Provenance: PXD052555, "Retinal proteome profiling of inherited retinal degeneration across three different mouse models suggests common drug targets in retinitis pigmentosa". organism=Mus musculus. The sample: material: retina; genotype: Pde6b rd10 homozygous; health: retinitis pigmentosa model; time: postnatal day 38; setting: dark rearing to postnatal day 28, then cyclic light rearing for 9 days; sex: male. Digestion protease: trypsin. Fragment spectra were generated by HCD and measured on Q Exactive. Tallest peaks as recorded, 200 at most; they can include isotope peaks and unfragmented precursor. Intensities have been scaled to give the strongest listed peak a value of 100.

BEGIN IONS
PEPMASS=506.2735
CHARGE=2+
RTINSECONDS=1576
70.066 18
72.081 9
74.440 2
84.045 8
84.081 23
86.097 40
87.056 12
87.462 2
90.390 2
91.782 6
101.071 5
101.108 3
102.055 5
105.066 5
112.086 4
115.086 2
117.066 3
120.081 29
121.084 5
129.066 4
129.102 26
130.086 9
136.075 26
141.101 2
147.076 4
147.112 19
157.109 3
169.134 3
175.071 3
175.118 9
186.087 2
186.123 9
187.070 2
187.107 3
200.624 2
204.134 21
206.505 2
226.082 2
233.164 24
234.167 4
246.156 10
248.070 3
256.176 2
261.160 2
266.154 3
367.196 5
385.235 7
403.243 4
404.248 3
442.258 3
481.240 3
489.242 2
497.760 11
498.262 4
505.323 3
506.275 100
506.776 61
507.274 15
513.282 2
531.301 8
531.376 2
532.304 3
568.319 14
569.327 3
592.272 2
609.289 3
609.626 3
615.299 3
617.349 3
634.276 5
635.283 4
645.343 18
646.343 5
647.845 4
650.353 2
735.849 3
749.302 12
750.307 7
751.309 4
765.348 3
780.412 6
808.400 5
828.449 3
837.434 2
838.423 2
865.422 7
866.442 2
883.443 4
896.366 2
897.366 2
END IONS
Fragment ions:
147.112: y1 +K
204.134: y2 +G
367.196: y3 +Y
481.240: y4 +N
609.289: y5 +Q
256.176: b2 +RV
403.243: b3 +F
531.301: b4 +Q
266.154: b4 2+
645.343: b5 +N
808.400: b6 +Y
865.422: b7 +G
129.102: y1-H2O
130.086: y1-NH3
186.123: y2-H2O
187.107: y2-NH3
592.272: y5-NH3
385.235: b3-H2O
617.349: a5
780.412: a6
837.434: a7
497.760: p-NH3 2+
489.242: internal VFQN
72.081: imm. V
84.045: imm. Q-NH3
84.081: imm. K-NH3
87.056: imm. N
101.071: imm. Q
101.108: imm. K
112.086: imm. R-NH3
120.081: imm. F
136.075: imm. Y
121.084: imm. F 13C
498.262: p-NH3 2+ 13C
532.304: b4 13C
646.343: b5 13C
Assignment: RVFQNYGK, probability 99%
Calculated monoisotopic mass: 1010.5298 Da; Share of listed intensity explained: 42%; Cleavages seen: 6 of 7; Species: Mus musculus; Order taken from the database: R1-V2